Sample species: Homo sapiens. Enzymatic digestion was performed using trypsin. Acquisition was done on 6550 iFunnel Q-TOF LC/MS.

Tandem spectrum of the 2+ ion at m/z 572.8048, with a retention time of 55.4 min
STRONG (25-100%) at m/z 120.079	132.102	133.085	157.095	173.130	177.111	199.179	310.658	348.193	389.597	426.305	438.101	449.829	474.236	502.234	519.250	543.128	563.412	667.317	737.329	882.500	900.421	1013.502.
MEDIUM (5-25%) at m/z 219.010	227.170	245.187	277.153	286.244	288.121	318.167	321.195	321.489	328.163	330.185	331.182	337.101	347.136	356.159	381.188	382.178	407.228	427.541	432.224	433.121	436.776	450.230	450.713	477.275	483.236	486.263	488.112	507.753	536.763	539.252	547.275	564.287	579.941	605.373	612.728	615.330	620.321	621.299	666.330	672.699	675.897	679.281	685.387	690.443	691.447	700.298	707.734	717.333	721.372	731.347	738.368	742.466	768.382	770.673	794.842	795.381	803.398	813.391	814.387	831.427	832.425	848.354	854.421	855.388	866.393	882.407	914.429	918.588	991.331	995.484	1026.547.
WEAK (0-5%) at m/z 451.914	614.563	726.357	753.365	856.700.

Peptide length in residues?
10 residues.

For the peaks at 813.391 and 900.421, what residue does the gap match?
It works out to 87.030, which fits serine (S) (residue mass 87.032).

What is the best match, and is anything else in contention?
1) VGFQSFFSLI (prob. 0.99)

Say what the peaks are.
immonium F: 120.079
y1: 132.102
b2: 157.095
y2: 245.187
int FSL: 348.193
int SFF: 382.178
b4: 432.224
b5-NH3: 502.234
b5: 519.250
parent-NH3(2+): 564.287
b6: 666.330
b7-H2O: 795.381
b7: 813.391
b8-H2O: 882.407
b8: 900.421
b9-H2O: 995.484
b9: 1013.502